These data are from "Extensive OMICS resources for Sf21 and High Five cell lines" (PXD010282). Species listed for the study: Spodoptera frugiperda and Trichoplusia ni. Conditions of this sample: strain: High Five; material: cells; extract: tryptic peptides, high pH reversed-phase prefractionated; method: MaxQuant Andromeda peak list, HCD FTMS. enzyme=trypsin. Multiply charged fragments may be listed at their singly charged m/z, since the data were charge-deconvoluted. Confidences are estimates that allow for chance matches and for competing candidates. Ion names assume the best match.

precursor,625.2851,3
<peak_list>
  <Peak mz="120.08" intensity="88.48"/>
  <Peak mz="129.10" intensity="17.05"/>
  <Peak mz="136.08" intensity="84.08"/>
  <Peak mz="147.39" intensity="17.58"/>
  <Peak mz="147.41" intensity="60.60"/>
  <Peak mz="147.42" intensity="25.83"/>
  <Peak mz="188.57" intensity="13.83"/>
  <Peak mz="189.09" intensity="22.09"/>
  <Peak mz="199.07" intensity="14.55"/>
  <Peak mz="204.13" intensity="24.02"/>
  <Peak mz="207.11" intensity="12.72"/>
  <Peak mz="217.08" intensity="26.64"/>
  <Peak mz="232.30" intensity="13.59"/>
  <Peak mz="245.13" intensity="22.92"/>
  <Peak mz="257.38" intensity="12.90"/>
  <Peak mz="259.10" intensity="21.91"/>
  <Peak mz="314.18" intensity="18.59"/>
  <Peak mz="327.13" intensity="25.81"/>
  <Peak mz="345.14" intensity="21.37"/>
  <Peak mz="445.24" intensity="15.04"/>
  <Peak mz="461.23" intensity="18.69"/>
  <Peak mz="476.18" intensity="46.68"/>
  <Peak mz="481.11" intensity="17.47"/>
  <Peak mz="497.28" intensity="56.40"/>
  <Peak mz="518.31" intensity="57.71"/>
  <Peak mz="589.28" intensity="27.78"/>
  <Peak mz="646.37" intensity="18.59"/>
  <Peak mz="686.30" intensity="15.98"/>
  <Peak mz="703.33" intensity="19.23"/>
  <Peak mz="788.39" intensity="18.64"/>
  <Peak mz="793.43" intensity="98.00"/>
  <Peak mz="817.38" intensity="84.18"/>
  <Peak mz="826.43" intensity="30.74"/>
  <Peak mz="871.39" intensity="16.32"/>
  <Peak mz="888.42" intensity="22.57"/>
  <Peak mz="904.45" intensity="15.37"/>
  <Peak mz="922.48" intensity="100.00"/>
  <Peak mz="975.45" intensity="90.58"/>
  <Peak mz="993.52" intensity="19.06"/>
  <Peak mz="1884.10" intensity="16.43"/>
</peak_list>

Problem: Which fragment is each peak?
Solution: 204.13 [y2 +GK] | 461.23 [y4 +EQ] | 703.33 [y6 +NQ] | 817.38 [y7 +N] | 888.42 [y8 +A] | 975.45 [y9 +S] | 217.08 [b2 +DT] | 345.14 [b3 +Q] | 476.18 [b4 +M] | 129.10 [y1-H2O] | 314.18 [y3-H2O] | 871.39 [y8-NH3] | 199.07 [b2-H2O] | 327.13 [b3-H2O] | 189.09 [a2] | 245.13 [int ML] | 120.08 [imm. F] | 136.08 [imm. Y]

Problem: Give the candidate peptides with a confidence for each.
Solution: DTQMLFYSANNQEQGK (99%)

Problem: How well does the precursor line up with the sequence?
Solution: With a calculated m/z of 625.2844, the error comes to +1.2 ppm.

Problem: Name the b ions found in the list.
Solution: b2, b3 and b4.